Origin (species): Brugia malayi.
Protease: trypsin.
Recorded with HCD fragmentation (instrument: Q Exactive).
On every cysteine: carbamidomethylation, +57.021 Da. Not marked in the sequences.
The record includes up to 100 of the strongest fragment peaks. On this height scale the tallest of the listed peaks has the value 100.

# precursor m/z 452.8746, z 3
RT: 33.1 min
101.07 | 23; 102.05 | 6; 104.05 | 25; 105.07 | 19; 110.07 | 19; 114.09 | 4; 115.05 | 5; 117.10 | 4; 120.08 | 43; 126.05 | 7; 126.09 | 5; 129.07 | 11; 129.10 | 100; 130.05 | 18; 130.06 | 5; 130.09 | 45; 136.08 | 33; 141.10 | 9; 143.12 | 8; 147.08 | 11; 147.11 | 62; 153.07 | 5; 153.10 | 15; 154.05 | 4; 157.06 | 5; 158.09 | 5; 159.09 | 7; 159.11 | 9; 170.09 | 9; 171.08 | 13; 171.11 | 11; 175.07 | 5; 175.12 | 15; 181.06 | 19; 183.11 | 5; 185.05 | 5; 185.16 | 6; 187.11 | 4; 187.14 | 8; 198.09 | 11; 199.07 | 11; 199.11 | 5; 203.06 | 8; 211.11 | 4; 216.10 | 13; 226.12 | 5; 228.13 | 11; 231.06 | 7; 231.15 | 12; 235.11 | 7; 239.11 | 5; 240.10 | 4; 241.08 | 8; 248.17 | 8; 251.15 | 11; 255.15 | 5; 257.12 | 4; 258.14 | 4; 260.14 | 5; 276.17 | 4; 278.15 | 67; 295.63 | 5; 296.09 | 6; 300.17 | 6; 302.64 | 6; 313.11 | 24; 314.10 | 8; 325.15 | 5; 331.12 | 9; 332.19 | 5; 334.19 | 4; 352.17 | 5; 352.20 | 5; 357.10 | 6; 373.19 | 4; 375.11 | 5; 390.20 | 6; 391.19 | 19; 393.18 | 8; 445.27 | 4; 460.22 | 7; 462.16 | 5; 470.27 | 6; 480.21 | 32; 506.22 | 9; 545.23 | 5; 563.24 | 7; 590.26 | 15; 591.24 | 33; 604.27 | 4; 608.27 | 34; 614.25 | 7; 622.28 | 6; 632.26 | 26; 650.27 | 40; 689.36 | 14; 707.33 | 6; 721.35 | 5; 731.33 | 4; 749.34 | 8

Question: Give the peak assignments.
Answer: 101.07 [imm(Q)]; 104.05 [imm(M)]; 120.08 [imm(F)]; 129.10 [y1-18]; 130.09 [y1-17]; 147.11 [y1]; 159.11 [SV-28 internal]; 175.07 [SD-28 internal]; 185.05 [SD-18 internal]; 187.11 [SV internal]; 198.09 [QS-18 internal]; 203.06 [SD internal]; 216.10 [QS internal]; 228.13 [VQ internal]; 231.06 [DD internal]; 248.17 [a2]; 260.14 [y2-18]; 276.17 [b2]; 278.15 [y2]; 295.63 [y5-18(2+)]; 313.11 [QSD-18 internal]; 331.12 [QSD internal]; 373.19 [b3-18]; 375.11 [DDGS internal]; 391.19 [b3]; 393.18 [y3]; 462.16 [QSDM internal]; 480.21 [y4]; 506.22 [b4]; 545.23 [b5-18]; 563.24 [b5]; 590.26 [y5-18]; 591.24 [y5-17]; 608.27 [y5]; 622.28 [a6]; 632.26 [b6-18]; 650.27 [b6]; 707.33 [y6]; 721.35 [a7]; 731.33 [b7-18]; 749.34 [b7]

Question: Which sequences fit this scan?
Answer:
#1 KFDDGSVQSDMK, confident

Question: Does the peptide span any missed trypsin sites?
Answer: 1, located after K1.